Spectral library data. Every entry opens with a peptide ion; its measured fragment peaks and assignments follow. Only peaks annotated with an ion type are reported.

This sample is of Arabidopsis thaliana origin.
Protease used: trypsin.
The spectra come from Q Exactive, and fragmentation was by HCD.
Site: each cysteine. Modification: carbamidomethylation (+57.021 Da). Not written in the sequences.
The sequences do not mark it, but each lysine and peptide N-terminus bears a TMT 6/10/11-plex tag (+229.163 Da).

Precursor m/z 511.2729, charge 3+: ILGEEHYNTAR
110.071   0.19 = immonium H
136.076   0.10 = immonium Y
158.092   0.05 = y1-NH3+
175.119   0.21 = y1+
230.170   0.15 = whole tag
246.156   0.04 = y2+
249.098   0.07 = int. EH-H2O
267.108   0.06 = int. EH
273.134   0.04 = int. HY-CO
301.129   0.04 = int. HY
315.258   0.09 = a1+
330.175   0.04 = y3-NH3+
343.253   0.21 = b1+
347.203   0.10 = y3+
381.187   0.22 = y6++
436.701   0.04 = y7-H2O++
444.220   0.08 = y4-NH3+
454.755   0.22 = b6++
456.338   0.13 = b2+
461.246   0.48 = y4+
505.271   0.06 = parent-H2O+++
513.359   0.24 = b3+
593.308   0.05 = b8++
595.282   0.06 = y10++
607.284   0.06 = y5-NH3+
614.407   0.18 = a4+
624.309   1.00 = y5+
634.823   0.04 = b9-H2O++
642.402   0.63 = b4+
743.451   0.26 = a5+
761.368   0.19 = y6+
771.445   0.84 = b5+
890.407   0.05 = y7+
908.502   0.04 = b6+
1076.475   0.07 = y9+
Assignment confidence: very strong

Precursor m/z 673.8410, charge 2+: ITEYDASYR
136.075   0.39 = immonium Y
158.090   0.23 = y1-NH3+
175.119   0.85 = y1+
315.258   0.37 = a1+
343.253   0.47 = b1+
444.295   0.23 = b2+
496.252   1.00 = y4+
573.335   0.24 = b3+
851.431   0.84 = b5+
922.458   0.21 = b6+
1004.419   0.47 = y8+
1009.491   0.22 = b7+
1172.542   0.24 = b8+
Assignment confidence: very strong